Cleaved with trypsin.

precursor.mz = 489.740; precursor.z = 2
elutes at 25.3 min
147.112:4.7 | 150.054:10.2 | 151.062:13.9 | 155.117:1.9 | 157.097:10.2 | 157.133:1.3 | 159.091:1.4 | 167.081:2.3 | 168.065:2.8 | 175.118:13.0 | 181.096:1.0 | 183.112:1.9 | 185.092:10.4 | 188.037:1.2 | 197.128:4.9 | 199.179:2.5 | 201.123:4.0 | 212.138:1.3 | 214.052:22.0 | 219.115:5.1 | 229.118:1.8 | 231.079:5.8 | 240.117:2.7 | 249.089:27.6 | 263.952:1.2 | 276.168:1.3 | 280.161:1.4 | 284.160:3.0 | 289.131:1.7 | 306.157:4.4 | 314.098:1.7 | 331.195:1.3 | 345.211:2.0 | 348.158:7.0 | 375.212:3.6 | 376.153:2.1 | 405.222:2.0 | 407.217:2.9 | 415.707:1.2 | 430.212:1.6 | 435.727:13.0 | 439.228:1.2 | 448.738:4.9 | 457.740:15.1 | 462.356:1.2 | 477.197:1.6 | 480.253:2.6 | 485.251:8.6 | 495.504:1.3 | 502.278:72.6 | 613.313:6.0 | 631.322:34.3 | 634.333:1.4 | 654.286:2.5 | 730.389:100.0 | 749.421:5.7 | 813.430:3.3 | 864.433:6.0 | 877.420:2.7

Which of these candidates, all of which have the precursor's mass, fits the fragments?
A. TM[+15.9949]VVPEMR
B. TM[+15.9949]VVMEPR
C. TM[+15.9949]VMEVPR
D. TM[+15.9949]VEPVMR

D, which is TM[+15.9949]VEPVMR.

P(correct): 99%
Fragment assignments:
175.12  y1
306.16  y2
405.22  y3
502.28  y4
631.32  y5
730.39  y6
877.42  y7
249.09  b2
348.16  b3
477.20  b4
289.13  y2-NH3
485.25  y4-NH3
613.31  y5-H2O
813.43  y7-CH4SO
430.21  y7-H2O++
185.09  b2-CH4SO
231.08  b2-H2O
284.16  b3-CH4SO
457.74  prec-CH4SO++
197.13  PV internal
201.12  VE-CO internal
229.12  VE internal
376.15  M[+15.9949]VE internal